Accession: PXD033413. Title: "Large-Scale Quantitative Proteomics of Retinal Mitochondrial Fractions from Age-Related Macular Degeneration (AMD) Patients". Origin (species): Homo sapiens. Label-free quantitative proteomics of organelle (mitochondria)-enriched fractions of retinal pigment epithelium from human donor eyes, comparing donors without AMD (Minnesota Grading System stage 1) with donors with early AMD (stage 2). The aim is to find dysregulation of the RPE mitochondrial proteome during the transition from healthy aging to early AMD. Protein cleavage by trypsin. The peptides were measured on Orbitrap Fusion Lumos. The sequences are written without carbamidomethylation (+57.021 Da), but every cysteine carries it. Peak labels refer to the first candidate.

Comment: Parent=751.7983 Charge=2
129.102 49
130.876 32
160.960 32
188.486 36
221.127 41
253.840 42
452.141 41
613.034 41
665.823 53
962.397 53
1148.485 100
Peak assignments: 1148.485 [y10]
ID: CGHGENSDDLNER
Confidence in the match: 60%
Other possibilities: nothing close